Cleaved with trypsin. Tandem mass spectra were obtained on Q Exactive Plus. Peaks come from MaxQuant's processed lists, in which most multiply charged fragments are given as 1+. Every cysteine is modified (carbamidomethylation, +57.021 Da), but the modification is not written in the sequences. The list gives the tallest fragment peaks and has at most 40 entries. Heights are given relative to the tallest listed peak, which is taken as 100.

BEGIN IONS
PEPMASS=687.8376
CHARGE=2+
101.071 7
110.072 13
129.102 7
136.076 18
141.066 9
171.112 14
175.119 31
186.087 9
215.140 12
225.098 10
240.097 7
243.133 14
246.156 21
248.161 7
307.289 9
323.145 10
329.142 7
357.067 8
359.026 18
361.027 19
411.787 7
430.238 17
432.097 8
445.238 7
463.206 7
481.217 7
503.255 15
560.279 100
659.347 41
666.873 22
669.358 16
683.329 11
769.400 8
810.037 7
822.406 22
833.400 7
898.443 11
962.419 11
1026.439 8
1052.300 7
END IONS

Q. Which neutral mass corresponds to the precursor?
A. The m/z less the proton mass (1.00728), all multiplied by 2, is 1373.661 Da.

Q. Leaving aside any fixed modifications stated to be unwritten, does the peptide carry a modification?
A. Yes. To be listed: oxidation on M9.

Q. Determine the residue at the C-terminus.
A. It is arginine (R).

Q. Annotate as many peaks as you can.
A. 175.119: y1 +R, 246.156: y2 +A, 430.238: y4 +PS, 833.400: y8, 962.419: y9 +E, 171.112: b2 +AV, 898.443: y9-CH4SO, 101.071: Q immonium

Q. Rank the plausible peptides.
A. AVLEEGAQM[Oxidation]PSAR - almost certain, 99%